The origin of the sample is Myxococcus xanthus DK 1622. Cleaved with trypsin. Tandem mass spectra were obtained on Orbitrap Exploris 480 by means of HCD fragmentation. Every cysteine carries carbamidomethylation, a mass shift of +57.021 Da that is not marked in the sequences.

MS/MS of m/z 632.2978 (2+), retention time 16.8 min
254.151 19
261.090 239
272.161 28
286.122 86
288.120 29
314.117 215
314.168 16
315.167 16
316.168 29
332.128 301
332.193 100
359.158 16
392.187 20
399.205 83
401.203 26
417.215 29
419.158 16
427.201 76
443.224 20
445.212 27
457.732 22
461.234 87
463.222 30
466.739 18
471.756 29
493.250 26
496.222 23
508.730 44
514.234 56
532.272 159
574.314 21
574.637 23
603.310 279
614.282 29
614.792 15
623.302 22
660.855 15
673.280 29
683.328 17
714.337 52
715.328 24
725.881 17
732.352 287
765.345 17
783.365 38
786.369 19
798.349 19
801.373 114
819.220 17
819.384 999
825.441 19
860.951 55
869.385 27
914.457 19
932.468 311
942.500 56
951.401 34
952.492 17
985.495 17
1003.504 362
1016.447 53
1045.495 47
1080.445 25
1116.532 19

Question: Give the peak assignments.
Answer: 254.151 int(ALS-H2O) | 261.090 b2 | 272.161 int(ALS) | 288.120 int(SEA) | 314.117 b3-H2O | 315.167 y3-NH3 | 316.168 int(MAL) | 332.128 b3 | 332.193 y3 | 359.158 int(SEAA) | 401.203 int(ALSE) | 417.215 a4 | 427.201 b4-H2O | 443.224 y4-H2O | 445.212 b4 | 457.732 y9-H2O^2 | 461.234 y4 | 466.739 y9^2 | 493.250 y10-H2O^2 | 514.234 b5-H2O | 532.272 y5 | 603.310 y6 | 714.337 y7-H2O | 715.328 y7-NH3 | 732.352 y7 | 801.373 y8-H2O | 819.384 y8 | 914.457 y9-H2O | 932.468 y9 | 985.495 y10-H2O | 1003.504 y10 | 1116.532 y11-H2O

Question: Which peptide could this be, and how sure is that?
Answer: EMALSEAAENAK
Estimated probability: 99%